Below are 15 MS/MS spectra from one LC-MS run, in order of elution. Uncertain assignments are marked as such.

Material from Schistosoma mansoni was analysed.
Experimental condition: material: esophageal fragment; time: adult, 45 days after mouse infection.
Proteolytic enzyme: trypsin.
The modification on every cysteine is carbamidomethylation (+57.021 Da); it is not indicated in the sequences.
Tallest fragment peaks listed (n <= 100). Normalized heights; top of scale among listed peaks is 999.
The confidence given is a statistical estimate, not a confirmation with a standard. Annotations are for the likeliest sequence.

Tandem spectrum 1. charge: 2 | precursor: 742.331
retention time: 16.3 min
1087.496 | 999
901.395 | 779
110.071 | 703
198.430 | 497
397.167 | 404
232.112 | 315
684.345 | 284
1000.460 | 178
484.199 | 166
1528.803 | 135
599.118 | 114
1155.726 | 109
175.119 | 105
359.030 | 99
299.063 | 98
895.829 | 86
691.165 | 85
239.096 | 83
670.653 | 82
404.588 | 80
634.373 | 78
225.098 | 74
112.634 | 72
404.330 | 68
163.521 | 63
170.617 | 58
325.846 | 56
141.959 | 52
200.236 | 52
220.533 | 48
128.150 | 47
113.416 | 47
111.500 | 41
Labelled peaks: {"imm H": 110.071, "y1": 175.119, "HS internal": 225.098, "a2": 232.112, "b3": 397.167, "b4": 484.199, "y6": 684.345, "y8": 901.395, "y9": 1000.460, "y10": 1087.496}
Sequence: CVHSVGCPTSSHR (90%)

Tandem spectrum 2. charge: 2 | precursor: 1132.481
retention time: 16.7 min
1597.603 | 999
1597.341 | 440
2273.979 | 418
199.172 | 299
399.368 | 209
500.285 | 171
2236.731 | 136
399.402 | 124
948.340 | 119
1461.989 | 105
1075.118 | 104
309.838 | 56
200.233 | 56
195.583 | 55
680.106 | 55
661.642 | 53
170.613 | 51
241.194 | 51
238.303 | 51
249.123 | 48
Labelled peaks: {"y4": 500.285, "b8": 948.340}
Sequence: REDEDTSDQTETDQNPQQK (60%); another sequence or form (40%)

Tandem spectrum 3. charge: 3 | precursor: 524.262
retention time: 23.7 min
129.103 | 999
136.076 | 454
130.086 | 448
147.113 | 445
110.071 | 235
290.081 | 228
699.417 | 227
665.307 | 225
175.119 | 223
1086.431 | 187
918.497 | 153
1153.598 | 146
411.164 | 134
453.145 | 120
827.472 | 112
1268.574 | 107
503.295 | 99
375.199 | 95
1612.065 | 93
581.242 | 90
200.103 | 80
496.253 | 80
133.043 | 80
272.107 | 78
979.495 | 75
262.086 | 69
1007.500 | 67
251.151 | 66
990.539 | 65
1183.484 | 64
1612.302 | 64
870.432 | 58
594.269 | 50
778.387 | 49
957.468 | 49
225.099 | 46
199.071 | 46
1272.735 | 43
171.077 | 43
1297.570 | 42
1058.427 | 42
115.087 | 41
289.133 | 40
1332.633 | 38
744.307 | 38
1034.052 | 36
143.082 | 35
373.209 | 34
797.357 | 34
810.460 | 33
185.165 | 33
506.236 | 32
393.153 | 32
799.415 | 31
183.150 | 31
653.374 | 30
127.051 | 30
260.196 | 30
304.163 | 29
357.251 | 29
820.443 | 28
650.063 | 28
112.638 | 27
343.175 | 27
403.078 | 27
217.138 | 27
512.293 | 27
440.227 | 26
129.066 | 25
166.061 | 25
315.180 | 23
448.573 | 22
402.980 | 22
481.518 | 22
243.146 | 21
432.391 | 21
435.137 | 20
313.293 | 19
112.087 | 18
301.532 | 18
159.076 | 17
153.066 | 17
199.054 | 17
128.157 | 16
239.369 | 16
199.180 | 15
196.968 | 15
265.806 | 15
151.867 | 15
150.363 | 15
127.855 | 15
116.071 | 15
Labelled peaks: {"imm R-NH3": 112.087, "y1-H2O": 129.103, "y1-NH3": 130.086, "imm C(cam)": 133.043, "imm Y": 136.076, "y1": 147.113, "y2": 260.196, "b2-NH3": 272.107, "b2": 289.133, "GRE internal": 343.175, "y3": 357.251, "CEY-H2O internal": 435.137, "GREP internal": 440.227, "CEY internal": 453.145, "b4": 581.242, "y6": 699.417, "b5": 744.307, "y7-NH3": 810.460, "y7": 827.472, "y8": 990.539, "y9": 1153.598}
Sequence: KCEYYQGREPIK (99%)
Probably co-isolated: GAAAIAASCTR (2+, m/z 524.76): b2 129.066, y1 175.119, b3 200.103, y5 594.269, y6 665.307, y7 778.387

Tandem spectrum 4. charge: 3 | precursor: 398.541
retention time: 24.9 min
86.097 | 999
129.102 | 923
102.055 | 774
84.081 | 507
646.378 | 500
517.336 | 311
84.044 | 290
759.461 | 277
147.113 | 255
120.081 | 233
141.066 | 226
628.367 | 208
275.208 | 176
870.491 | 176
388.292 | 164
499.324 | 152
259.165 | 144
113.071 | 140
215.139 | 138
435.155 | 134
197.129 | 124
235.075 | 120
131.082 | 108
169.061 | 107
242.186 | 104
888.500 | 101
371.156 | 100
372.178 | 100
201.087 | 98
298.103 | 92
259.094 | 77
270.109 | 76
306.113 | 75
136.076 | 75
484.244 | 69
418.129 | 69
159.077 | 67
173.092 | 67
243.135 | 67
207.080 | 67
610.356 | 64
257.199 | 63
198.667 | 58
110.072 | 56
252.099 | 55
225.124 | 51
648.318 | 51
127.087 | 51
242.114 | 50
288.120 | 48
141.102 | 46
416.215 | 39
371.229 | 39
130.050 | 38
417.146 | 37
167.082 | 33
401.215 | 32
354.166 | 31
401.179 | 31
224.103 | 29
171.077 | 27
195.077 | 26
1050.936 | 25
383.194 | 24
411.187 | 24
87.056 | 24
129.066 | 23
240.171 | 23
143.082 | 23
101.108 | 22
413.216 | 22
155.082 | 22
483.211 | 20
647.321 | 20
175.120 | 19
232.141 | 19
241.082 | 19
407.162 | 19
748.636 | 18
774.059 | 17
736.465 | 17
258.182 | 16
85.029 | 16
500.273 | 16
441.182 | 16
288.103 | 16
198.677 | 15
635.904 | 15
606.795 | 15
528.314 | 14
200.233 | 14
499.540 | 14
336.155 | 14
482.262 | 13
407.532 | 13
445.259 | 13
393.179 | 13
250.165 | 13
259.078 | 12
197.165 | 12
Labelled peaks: {"imm E-H2O": 84.044, "imm K-NH3": 84.081, "imm L/I": 86.097, "imm K": 101.108, "imm E": 102.055, "y1-H2O": 129.102, "y1": 147.113, "b2-CH4SO": 171.077, "a2": 207.080, "b2": 235.075, "b3-CH4SO": 242.114, "y4-H2O++": 250.165, "y2-H2O": 257.199, "y2-NH3": 258.182, "SAE-H2O internal": 270.109, "y2": 275.208, "b3-H2O": 288.103, "SAE internal": 288.120, "b3": 306.113, "EIE-H2O internal": 354.166, "b4-CH4SO": 371.156, "y6-H2O++": 371.229, "EIE internal": 372.178, "y3": 388.292, "a4": 407.162, "b4-H2O": 417.146, "b4": 435.155, "b5-CH4SO": 484.244, "y4-H2O": 499.324, "EELK internal": 500.273, "y4": 517.336, "y5-H2O": 628.367, "y5": 646.378, "y6": 759.461, "y7-H2O": 870.491, "y7": 888.500}
Sequence: M(ox)SAEIEELKK (99%)

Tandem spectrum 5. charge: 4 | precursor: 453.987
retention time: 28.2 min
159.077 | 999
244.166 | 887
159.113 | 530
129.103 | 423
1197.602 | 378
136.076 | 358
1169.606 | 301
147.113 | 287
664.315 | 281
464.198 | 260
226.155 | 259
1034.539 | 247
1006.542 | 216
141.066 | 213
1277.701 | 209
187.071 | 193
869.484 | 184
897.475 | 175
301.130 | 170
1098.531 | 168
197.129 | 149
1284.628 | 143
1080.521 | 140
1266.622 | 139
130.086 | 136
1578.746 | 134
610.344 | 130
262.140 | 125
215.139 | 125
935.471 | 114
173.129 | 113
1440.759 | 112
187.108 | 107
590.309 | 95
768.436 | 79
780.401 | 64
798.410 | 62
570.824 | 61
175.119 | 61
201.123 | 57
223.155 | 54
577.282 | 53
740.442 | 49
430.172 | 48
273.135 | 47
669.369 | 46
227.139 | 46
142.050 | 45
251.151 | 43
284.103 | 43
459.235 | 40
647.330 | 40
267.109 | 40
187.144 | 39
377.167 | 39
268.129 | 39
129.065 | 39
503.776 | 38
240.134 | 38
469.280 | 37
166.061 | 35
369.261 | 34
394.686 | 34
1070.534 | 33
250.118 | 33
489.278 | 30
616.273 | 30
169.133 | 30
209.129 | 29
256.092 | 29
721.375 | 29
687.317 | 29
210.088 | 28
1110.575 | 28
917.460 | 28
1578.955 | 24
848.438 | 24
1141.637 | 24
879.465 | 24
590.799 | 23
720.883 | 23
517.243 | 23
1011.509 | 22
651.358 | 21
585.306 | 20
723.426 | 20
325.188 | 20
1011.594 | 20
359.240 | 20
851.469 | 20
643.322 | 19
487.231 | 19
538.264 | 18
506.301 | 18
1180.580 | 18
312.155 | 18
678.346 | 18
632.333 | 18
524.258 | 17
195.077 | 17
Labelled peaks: {"y1-H2O": 129.103, "y1-NH3": 130.086, "imm Y": 136.076, "y1": 147.113, "a2": 159.077, "b2": 187.071, "y2-H2O": 226.155, "y2-NH3": 227.139, "y2": 244.166, "b3-H2O": 256.092, "PVQ internal": 325.188, "YHE internal": 430.172, "SVYH internal": 487.231, "y9++": 506.301, "HETR internal": 524.258, "y10++": 570.824, "y12++": 720.883, "y9": 1011.594, "y11": 1277.701, "y12": 1440.759}
Sequence: DASVYHETRPVQSVPK (90%)

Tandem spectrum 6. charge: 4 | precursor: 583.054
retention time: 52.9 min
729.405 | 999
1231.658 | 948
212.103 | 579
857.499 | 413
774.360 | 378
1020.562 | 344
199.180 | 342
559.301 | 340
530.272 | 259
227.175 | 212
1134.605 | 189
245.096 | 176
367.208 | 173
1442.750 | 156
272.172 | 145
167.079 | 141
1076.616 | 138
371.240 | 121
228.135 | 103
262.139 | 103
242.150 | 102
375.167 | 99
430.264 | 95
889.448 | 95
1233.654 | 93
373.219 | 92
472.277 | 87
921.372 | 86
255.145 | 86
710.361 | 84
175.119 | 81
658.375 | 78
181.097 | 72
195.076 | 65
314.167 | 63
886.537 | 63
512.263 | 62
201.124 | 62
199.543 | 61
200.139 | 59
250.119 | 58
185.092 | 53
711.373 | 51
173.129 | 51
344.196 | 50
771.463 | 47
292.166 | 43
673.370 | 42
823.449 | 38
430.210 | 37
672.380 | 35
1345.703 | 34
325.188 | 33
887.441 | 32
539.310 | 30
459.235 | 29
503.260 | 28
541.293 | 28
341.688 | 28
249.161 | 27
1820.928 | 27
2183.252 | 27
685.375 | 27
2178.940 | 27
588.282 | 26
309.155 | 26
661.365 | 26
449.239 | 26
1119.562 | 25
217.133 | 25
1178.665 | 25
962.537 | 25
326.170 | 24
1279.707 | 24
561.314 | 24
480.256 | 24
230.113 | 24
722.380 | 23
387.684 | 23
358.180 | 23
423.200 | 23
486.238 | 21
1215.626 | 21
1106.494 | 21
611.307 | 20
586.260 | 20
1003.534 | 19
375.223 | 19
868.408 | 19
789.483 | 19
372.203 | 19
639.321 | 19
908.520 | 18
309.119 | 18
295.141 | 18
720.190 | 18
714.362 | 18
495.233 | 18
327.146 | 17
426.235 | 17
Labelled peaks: {"y1": 175.119, "PN internal": 212.103, "PM(ox) internal": 245.096, "y2-NH3": 255.145, "y2": 272.172, "YK internal": 292.166, "PNP internal": 309.155, "b6++": 314.167, "IPN internal": 325.188, "PM(ox)I internal": 358.180, "b3": 372.203, "y3": 373.219, "PNY internal": 375.167, "b7++": 387.684, "PNPN internal": 423.200, "y11+++": 449.239, "b4": 459.235, "PNYK internal": 503.260, "b5-H2O": 512.263, "b5": 530.272, "y4-H2O": 541.293, "y4": 559.301, "PNPNY internal": 586.260, "y5": 672.380, "PNYKGI internal": 673.370, "b7-CH4SO": 710.361, "PNPNYK internal": 714.362, "y6": 729.405, "b7": 774.360, "b8-CH4SO": 823.449, "y7": 857.499, "b8": 887.441, "y8-NH3": 1003.534, "y8": 1020.562, "y9": 1134.605, "y10": 1231.658, "y11": 1345.703, "y12": 1442.750}
Sequence: GKWSAPM(ox)IPNPNYKGIWTPR (99%)

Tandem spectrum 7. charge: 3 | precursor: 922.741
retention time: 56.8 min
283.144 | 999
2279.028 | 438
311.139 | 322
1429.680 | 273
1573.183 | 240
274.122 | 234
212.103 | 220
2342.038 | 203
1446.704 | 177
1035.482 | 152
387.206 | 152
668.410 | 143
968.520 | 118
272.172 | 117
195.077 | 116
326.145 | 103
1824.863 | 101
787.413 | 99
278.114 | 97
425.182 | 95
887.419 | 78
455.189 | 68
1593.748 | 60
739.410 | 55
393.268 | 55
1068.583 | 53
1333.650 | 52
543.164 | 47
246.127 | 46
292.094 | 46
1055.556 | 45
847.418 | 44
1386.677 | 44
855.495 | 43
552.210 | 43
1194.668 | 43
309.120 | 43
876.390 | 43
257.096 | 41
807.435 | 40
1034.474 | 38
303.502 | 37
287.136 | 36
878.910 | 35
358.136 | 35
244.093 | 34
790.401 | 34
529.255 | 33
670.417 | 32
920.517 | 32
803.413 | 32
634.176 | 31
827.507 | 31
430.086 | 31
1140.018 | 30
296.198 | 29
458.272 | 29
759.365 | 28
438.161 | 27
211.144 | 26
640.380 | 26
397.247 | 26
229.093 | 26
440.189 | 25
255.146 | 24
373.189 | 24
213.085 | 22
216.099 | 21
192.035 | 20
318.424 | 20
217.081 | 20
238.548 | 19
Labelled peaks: {"y2-NH3": 255.146, "y2": 272.172, "a2": 283.144, "b2": 311.139, "NPN internal": 326.145, "NNE internal": 358.136, "b3": 425.182, "NPNN internal": 440.189, "PNNE internal": 455.189, "y6-NH3": 790.401, "y6": 807.435, "y14++": 878.910, "y7": 920.517, "y12-NH3": 1429.680, "y12": 1446.704, "y19": 2342.038}
Sequence: FYNPNNEMM(ox)YPGEENLMFTRPR (80%); FYNPNNEM(ox)MYPGEENLMFTRPR (10%)
Probably co-isolated: IRPTTAPIGGTAGFEVQVDGQPLPSVR (3+, m/z 921.83): y4 458.272, b6 640.380, y6 668.410, y9 968.520

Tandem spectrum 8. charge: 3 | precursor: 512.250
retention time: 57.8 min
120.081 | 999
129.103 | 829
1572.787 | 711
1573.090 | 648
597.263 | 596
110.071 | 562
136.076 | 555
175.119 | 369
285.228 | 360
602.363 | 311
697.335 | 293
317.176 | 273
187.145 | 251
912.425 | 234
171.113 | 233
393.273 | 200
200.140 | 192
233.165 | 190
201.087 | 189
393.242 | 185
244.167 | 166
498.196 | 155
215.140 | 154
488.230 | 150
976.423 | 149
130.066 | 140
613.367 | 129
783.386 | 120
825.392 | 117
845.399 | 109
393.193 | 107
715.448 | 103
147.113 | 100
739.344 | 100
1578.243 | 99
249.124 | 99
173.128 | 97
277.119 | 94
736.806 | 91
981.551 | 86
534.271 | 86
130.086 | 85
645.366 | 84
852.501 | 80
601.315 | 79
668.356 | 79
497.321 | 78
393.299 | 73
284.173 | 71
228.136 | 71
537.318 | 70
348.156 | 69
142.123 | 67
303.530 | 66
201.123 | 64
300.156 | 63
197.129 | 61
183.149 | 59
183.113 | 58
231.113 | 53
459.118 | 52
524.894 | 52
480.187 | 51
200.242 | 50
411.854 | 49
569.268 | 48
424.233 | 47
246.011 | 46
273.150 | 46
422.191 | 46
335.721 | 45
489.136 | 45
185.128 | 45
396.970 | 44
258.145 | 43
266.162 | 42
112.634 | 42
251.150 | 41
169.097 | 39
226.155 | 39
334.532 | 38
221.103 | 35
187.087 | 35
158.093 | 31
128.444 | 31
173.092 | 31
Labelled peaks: {"imm H": 110.071, "imm Y": 136.076, "y1-NH3": 158.093, "y1": 175.119, "b5-H2O": 480.187, "b5": 498.196, "y4": 534.271, "a6": 569.268, "b6": 597.263, "y5": 697.335, "y6": 825.392}
Sequence: HGSTDVIQYLMDR (99%)

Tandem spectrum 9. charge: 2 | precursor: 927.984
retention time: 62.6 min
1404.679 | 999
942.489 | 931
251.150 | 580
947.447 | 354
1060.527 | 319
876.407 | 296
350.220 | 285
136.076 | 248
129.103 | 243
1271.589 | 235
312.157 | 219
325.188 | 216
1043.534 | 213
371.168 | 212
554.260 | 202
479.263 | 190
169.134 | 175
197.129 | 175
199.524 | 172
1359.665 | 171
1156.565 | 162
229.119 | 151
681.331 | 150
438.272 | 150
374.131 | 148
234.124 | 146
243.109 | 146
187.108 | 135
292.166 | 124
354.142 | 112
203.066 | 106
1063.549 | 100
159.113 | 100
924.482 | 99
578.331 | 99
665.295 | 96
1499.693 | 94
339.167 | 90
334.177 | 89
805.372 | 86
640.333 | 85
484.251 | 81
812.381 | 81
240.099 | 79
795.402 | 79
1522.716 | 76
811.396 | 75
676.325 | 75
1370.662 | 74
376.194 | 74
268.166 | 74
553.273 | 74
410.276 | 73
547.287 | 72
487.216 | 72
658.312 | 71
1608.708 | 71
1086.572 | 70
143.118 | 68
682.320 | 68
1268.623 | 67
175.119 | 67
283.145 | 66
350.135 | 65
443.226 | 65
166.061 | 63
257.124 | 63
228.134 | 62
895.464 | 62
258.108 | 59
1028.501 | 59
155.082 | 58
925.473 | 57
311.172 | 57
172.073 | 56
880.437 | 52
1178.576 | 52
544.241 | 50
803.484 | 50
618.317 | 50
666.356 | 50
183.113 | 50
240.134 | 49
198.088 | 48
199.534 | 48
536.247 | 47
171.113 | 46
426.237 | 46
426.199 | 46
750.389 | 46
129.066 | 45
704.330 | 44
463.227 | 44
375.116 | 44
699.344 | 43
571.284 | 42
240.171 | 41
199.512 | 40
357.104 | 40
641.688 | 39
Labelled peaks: {"b2-H2O": 198.088, "y2-H2O": 228.134, "y2-NH3": 229.119, "PGI internal": 268.166, "b3-H2O": 311.172, "b3-NH3": 312.157, "PGIG internal": 325.188, "NQQ internal": 371.168, "SDGN internal": 374.131, "b4-NH3": 426.199, "PGIGI internal": 438.272, "b4": 443.226, "INQQ internal": 484.251, "y5-H2O": 487.216, "b5-H2O": 553.273, "b5-NH3": 554.260, "b5": 571.284, "y6": 618.317, "y7-NH3": 658.312, "b6-H2O": 681.331, "b6-NH3": 682.320, "b6": 699.344, "b7-NH3": 795.402, "b8-H2O": 895.464, "y10-H2O": 924.482, "y10-NH3": 925.473, "y10": 942.489, "y11": 1043.534}
Sequence: QSINQQITPGIGISDGNI (90%)
Probably co-isolated: LHVEVPVDPVYKPEDLFVNVDSNR (3+, m/z 927.48): y1 175.119, b2 251.150, b3 350.220, y3 376.194, b4 479.263, b5 578.331, y6 704.330, y9 1063.549, y10 1178.576, y12 1404.679

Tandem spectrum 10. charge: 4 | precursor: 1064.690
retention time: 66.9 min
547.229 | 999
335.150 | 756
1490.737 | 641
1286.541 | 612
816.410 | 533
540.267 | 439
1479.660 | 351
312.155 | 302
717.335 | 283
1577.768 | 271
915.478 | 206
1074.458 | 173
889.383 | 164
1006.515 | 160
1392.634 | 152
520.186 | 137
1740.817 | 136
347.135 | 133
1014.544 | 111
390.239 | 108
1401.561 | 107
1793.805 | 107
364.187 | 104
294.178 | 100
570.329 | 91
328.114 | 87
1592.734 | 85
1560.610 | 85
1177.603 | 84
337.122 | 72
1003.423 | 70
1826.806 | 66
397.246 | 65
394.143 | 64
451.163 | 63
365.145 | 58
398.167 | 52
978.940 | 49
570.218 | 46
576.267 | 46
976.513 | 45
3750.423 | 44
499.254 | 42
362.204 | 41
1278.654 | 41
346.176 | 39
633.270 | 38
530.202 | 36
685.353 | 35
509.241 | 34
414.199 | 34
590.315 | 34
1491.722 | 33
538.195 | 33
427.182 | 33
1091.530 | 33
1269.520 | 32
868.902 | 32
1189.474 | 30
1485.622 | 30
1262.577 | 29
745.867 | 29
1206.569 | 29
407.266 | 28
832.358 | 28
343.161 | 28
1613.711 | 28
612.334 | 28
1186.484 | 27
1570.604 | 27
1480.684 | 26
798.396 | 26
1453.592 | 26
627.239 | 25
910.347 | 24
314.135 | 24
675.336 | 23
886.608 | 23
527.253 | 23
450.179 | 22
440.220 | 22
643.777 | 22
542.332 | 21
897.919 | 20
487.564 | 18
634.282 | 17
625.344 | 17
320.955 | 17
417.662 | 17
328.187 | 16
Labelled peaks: {"PDV internal": 312.155, "b3-NH3": 328.114, "DVL internal": 328.187, "y2": 335.150, "GDGI internal": 343.161, "PDAN internal": 398.167, "y3": 450.179, "y4-NH3": 530.202, "PDVLD internal": 540.267, "y4": 547.229, "PDANGD internal": 570.218, "y12++": 643.777, "y6": 717.335, "y7": 832.358, "y8": 889.383, "y9": 1003.423, "y10": 1074.458, "y11": 1189.474, "y12-NH3": 1269.520, "y12": 1286.541, "y13": 1401.561, "b27++": 1485.622, "y15": 1613.711}
Sequence: TQDSDM(ox)DGLLNHVDEDDDNDGIPDVLDPDANGDGIPDCR (90%)
Probably co-isolated: LYIYSPDTYVVPELDGSAK (2+, m/z 1065.54): y4 362.204, b3 390.239, y6 590.315, y8 816.410, y9 915.478, y10 1014.544, y11 1177.603, y12 1278.654, y14 1490.737, y15 1577.768

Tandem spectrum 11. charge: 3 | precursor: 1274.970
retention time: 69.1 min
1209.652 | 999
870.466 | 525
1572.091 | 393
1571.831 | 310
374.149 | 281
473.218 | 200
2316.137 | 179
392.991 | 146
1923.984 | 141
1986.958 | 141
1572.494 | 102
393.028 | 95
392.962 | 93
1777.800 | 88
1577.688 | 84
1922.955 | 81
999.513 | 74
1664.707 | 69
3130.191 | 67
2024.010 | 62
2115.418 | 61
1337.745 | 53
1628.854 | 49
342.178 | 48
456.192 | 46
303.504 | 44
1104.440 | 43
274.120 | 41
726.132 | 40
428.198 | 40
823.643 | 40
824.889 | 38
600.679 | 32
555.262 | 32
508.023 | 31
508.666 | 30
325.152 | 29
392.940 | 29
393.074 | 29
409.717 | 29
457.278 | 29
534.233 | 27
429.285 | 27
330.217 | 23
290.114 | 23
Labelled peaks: {"NQV internal": 342.178, "b3": 374.149, "b4-NH3": 456.192, "PFIV internal": 457.278, "b4": 473.218, "b5-NH3": 555.262, "y7": 870.466, "y8": 999.513, "y10": 1209.652, "y11": 1337.745, "y13": 1571.831, "y14": 1628.854, "y17-CH4SO": 1923.984, "y21-CH4SO": 2316.137}
Sequence: MNQVVDQATPFIVGSFTPDM(ox)GAYKPIEPEIVQER (60%); another sequence or form (40%)

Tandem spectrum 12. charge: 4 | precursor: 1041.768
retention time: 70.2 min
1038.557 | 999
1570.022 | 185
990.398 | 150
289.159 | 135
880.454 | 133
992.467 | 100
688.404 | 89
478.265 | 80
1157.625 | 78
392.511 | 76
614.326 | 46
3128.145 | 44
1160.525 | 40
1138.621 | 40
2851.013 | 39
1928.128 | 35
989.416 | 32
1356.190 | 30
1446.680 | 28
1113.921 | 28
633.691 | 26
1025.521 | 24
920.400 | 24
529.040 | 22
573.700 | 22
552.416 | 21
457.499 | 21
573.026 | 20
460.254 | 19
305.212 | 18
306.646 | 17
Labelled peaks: {"y2": 289.159, "y5": 614.326, "b8": 992.467, "y9": 1038.557}
Sequence: YLTDVERDPAHLLYNTHYMLTDDLHVPVVEPIDNR (60%); another sequence or form (40%)

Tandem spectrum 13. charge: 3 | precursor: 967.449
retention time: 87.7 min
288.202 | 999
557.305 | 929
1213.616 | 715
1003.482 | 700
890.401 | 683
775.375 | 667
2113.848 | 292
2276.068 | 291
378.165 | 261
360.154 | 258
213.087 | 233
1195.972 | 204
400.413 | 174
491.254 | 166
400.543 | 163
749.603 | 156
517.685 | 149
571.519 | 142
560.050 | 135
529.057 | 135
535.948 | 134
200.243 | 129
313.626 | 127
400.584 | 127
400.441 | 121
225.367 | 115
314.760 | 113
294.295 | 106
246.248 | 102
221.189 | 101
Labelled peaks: {"b2-H2O": 213.087, "y2": 288.202, "b3-H2O": 360.154, "b3": 378.165, "b4": 491.254, "y5": 557.305, "y7": 775.375, "y8": 890.401, "y9": 1003.482, "y11": 1213.616}
Sequence: ETFIYQWLDTEM(ox)NPILDSMGPDLR (90%)

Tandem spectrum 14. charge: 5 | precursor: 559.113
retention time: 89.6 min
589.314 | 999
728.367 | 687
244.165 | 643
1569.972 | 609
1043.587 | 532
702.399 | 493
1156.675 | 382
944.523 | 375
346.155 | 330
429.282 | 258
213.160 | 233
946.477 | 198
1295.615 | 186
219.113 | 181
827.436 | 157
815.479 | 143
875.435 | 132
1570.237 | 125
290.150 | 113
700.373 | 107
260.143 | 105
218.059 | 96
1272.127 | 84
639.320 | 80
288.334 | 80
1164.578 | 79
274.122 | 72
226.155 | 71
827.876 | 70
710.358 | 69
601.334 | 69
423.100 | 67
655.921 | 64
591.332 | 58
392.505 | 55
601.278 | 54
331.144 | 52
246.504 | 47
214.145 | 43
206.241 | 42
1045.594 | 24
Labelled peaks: {"b2": 213.160, "CG internal": 218.059, "AF internal": 219.113, "y2-H2O": 226.155, "y2": 244.165, "MK internal": 260.143, "LC internal": 274.122, "AFA internal": 290.150, "LCG internal": 331.144, "CGK internal": 346.155, "y4": 429.282, "y5": 589.314, "y6": 702.399, "y7": 815.479, "y8": 944.523, "y9": 1043.587, "y10": 1156.675}
Sequence: LVTSRGPGTAFAFAMKLVELLCGKPK (90%)

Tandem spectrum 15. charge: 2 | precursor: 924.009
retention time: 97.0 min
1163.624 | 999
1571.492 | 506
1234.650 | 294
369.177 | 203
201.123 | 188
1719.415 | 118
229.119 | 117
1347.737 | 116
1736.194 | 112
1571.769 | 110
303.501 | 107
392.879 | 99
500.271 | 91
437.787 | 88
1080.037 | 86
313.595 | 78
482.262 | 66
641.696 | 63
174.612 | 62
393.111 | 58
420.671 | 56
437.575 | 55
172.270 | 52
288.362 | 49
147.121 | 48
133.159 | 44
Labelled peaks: {"a2": 201.123, "b2": 229.119, "b4-H2O": 369.177, "b5-H2O": 482.262, "b5": 500.271, "y11": 1163.624, "y12": 1234.650, "y13": 1347.737}
Sequence: DIASILAPFFAEGGLVAR (60%); another sequence or form (40%)